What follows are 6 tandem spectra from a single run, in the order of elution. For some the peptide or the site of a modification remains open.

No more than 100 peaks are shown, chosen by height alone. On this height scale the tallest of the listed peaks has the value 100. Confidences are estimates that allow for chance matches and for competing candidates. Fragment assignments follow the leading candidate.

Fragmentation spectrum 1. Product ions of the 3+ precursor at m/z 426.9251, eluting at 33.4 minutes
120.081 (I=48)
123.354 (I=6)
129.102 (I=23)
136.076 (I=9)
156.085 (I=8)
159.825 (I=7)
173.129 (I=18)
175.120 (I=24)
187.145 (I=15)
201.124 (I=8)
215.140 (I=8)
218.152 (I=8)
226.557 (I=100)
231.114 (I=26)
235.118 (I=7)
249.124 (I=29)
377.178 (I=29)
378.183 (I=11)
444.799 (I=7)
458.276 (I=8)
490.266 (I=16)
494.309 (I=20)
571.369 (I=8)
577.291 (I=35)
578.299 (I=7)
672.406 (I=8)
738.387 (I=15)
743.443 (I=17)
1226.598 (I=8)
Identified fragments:
129.102 → y1-H2O
458.276 → b4
494.309 → y4
571.369 → b5
ID: KMVVIVDPHLK (fair)

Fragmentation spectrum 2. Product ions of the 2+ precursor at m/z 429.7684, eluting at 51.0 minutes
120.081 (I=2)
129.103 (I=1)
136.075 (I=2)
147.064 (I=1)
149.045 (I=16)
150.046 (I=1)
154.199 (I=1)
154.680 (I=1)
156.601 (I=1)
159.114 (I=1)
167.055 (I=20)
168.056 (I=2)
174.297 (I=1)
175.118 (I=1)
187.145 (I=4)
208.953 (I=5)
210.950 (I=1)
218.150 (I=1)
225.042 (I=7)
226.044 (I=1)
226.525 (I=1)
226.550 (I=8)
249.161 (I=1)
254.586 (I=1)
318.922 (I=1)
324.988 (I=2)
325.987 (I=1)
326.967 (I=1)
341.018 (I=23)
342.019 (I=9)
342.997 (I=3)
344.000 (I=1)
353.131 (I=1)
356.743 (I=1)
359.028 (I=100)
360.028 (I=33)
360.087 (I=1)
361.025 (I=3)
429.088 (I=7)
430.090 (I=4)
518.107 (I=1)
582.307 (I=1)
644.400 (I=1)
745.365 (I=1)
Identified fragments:
129.103 → y1-H2O
187.145 → a2
218.150 → y2
644.400 → y6
ID: TLEALLAK (tentative)

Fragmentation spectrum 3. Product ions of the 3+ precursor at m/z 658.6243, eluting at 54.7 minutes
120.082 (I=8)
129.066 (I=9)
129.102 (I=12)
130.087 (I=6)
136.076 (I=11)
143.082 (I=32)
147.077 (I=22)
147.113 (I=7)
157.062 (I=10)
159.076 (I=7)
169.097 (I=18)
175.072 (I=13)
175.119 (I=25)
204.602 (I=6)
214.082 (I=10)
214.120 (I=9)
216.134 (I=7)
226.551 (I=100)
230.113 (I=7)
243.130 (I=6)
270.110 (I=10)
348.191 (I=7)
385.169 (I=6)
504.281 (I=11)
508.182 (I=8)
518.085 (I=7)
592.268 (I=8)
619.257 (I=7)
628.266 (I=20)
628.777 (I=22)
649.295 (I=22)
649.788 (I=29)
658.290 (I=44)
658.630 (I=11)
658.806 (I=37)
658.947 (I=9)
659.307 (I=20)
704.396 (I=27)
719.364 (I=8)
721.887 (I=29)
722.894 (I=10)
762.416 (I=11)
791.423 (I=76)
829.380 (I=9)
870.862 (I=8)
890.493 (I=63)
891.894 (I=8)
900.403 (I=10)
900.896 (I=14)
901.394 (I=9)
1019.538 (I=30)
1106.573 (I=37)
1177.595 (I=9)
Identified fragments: nothing assigned
ID: none found

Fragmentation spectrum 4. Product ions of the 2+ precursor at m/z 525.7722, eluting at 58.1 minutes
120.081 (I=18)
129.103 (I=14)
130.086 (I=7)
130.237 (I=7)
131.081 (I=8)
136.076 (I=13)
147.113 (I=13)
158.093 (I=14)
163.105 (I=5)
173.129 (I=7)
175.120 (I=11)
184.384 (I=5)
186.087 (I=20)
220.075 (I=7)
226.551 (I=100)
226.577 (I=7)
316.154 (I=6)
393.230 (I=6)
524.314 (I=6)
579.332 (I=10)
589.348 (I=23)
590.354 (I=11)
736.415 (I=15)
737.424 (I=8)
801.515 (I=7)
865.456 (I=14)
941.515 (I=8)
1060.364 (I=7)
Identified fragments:
120.081 → imm. F
158.093 → a2
175.120 → y1
186.087 → b2
393.230 → y3
589.348 → y5
590.354 → y5 M+1
736.415 → y6
737.424 → y6 M+1
865.456 → y7
ID: NAEFPVFAR (good)
Modifications: none
Stretches of unproven order: N1-A2, P5-V6, F7-A8

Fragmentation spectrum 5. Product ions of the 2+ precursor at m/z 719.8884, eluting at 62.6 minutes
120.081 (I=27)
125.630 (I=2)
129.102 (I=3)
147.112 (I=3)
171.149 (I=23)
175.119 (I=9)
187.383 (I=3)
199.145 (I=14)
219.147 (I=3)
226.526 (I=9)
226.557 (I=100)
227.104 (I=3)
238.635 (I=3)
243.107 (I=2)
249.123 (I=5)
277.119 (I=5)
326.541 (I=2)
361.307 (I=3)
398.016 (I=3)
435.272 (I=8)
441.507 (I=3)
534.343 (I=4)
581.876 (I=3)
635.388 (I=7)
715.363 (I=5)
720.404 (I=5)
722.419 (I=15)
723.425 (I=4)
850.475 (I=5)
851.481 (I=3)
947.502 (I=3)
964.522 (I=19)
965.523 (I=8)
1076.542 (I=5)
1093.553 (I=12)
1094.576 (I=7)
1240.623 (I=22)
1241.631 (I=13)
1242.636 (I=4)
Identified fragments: nothing assigned
ID: no confident match

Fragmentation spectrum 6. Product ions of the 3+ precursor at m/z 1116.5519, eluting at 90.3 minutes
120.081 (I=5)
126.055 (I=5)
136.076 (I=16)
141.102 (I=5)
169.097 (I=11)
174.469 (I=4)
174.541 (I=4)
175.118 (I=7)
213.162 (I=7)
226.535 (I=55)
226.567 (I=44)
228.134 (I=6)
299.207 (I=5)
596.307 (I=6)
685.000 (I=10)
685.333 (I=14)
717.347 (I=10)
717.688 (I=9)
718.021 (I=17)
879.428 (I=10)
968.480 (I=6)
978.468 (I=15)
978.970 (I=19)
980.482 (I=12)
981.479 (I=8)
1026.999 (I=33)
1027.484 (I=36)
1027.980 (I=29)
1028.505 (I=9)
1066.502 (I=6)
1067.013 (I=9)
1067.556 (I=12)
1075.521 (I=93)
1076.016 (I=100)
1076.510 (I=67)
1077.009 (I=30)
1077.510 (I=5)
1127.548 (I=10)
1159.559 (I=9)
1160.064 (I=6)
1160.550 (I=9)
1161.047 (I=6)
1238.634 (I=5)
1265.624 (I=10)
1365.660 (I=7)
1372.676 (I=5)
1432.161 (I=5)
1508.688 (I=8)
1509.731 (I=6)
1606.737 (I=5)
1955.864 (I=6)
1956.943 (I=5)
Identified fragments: nothing assigned
ID: unidentified

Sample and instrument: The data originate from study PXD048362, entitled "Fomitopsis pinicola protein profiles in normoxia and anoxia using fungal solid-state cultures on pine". The biological material was derived from Fomitopsis pinicola. Protein cleavage by trypsin. Data were collected on Orbitrap Exploris 480.